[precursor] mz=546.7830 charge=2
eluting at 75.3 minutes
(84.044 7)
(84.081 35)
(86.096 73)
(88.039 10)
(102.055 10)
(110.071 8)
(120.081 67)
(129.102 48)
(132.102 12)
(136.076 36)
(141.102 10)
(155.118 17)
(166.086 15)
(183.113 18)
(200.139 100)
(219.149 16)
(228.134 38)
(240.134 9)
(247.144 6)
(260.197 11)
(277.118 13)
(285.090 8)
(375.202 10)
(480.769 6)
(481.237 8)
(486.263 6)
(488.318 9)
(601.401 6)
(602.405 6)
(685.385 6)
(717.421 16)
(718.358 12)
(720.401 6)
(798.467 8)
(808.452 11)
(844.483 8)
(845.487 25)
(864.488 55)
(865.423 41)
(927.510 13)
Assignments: 132.10: y1 +L, 260.20: y2 +K, 718.36: y6, 865.42: y7 +F, 228.13: b2 +NL, 375.20: b3 +F, 481.24: b8^2+, 200.14: a2, 277.12: internal FE, 84.04: imm(E-18), 84.08: imm(K-17), 86.10: imm(L/I), 102.06: imm(E), 120.08: imm(F)
Best candidate: NLFEEAEKL
P(correct): 0.98
Modified residues: none
Bonds covered: 4 of 8
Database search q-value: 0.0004
Observed mass: 1091.551 Da

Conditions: The sample is from Homo sapiens. Sample conditions: run type: fraction series; strain: SK-N-MC expressing HLA-A*02:01; material: cells; health: Ewing sarcoma; treatment: interferon gamma; dose: 100 IU/mL; time: 24 h; extract: HLA class I peptides (bb7.2 immunoprecipitation); fraction: 7. The workflow contained no protease digestion step. Instrument = Orbitrap Fusion; fragmentation = HCD.